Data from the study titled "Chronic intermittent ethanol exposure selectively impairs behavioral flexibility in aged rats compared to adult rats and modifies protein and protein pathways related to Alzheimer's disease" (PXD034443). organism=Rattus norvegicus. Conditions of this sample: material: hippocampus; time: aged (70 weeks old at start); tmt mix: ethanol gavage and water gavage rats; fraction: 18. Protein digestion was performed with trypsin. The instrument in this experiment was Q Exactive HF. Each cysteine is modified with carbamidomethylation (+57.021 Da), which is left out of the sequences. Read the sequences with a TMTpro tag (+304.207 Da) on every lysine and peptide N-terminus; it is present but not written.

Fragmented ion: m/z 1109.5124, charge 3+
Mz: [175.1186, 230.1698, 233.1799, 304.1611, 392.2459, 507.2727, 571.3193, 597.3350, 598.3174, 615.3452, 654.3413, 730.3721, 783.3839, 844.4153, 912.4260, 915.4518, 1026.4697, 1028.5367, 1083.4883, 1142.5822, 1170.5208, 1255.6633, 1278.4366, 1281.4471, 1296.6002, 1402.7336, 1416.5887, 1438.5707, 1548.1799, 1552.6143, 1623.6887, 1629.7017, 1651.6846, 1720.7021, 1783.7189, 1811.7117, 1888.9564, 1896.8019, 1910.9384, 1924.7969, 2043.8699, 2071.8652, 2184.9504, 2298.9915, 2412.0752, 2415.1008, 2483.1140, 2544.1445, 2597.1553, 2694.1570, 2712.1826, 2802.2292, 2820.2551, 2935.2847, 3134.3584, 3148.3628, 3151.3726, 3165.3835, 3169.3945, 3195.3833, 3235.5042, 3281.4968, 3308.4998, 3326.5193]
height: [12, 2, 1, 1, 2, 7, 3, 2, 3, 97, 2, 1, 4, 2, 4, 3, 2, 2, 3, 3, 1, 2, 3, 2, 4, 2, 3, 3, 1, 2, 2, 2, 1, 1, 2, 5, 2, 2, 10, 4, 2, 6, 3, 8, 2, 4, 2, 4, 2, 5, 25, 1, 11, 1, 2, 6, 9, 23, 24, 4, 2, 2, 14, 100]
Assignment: SDFEENGSMDNVCLFLNLANDPTIER with a sodium ion in place of a proton (+21.982 Da); the site is not settled, 90%
Source protein: V-type proton ATPase subunit B, brain isoform (Atp6v1b2, P62815)
Taxon: Rattus norvegicus
Neutral mass: 3325.515 Da
Fragment ions:
m/z 175.1186: y1
m/z 304.1611: y2
m/z 392.2459: b1
m/z 507.2727: b2
m/z 597.3350: y5-H2O
m/z 598.3174: y5-NH3
m/z 615.3452: y5
m/z 654.3413: b3
m/z 730.3721: y6
m/z 783.3839: b4
m/z 844.4153: y7
m/z 912.4260: b5
m/z 915.4518: y8
m/z 1026.4697: b6
m/z 1028.5367: y9
m/z 1083.4883: b7
m/z 1142.5822: y10
m/z 1170.5208: b8
m/z 1255.6633: y11
m/z 1402.7336: y12
m/z 1438.5707: b10
m/z 1552.6143: b11
m/z 1623.6887: a12
m/z 1651.6846: b12
m/z 1783.7189: a13
m/z 1811.7117: b13
m/z 1888.9564: y16
m/z 1896.8019: a14
m/z 1924.7969: b14
m/z 2043.8699: a15
m/z 2071.8652: b15
m/z 2184.9504: b16
m/z 2298.9915: b17
m/z 2412.0752: b18
m/z 2415.1008: y21
m/z 2483.1140: b19
m/z 2544.1445: y22
m/z 2597.1553: b20
m/z 2694.1570: b21-H2O
m/z 2712.1826: b21
m/z 2802.2292: y24-H2O
m/z 2820.2551: y24
m/z 2935.2847: y25
m/z 3326.5193: prec